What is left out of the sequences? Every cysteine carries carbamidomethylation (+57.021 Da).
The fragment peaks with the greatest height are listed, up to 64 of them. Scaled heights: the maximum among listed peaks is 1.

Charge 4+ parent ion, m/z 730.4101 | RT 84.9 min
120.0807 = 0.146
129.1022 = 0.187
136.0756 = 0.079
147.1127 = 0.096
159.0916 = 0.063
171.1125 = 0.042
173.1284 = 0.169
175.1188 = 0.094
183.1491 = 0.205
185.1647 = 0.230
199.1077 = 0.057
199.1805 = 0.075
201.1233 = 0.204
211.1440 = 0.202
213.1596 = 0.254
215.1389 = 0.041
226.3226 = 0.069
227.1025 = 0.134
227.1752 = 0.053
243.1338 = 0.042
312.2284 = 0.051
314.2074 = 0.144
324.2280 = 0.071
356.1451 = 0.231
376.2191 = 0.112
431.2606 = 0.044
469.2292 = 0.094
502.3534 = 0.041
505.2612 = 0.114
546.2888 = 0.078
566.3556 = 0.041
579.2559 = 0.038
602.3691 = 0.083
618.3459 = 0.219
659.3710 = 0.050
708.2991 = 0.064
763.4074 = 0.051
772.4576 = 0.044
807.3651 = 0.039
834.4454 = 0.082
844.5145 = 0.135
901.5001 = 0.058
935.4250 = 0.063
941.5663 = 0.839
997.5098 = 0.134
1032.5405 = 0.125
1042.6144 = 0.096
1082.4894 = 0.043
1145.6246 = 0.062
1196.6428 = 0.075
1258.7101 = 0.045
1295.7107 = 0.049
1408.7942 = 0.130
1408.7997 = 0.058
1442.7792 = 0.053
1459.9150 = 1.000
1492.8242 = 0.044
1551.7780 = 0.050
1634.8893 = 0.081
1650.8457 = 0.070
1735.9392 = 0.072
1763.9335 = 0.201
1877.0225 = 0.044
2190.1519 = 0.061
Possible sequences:
#1 VLVAQHDAYKGLLPEELTPLILETQK 99%
Formula: C134H220N32O40
Theoretical neutral mass: 2917.6165 Da
Precursor error: -1.8 ppm
Matched intensity: 48%
Bonds covered: 16 of 25
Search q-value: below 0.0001
Protein match: Electron transfer flavoprotein subunit alpha, mitochondrial (Etfa, P13803)
Observed mass: 2917.611 Da
Order not fixed by the main ion series: V1-L2, A4-D7, K10-L12, P14-E15, T24-Q25
Peak identities: 941.5663 (y8), 213.1596 (b2), 356.1451 (internal PEE), 185.1647 (a2), 618.3459 (y5), 1763.9335 (b16), 129.1022 (y1-H2O), 844.5145 (y7), 997.5098 (b9), 1408.7942 (b13), 505.2612 (y4), 376.2191 (y3), 147.1127 (y1), 1042.6144 (y9), 469.2292 (internal LPEE), 834.4454 (b8), 1634.8893 (b15), 136.0756 (imm Y), 1735.9392 (a16), 324.2280 (internal LLP), 763.4074 (b7), 312.2284 (b3), 1295.7107 (b12), 1877.0225 (b17), 1492.8242 (y13-H2O), 566.3556 (internal PLILE)
Probable co-eluting peptide: DQGSCGSCWAFGAVEAMSDR (3+), giving 175.1188 (y1), 579.2559 (y5), 708.2991 (y6), 807.3651 (y7), 935.4250 (y9), 1082.4894 (y10)

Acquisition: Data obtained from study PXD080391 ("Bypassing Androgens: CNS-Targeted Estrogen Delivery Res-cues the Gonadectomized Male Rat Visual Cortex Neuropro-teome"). The sample was obtained from Rattus norvegicus. Sample details: strain: Brown Norway; material: visual cortex; treatment: orchiectomy. The proteins were cleaved with trypsin. Instrument used: Orbitrap Exploris 480.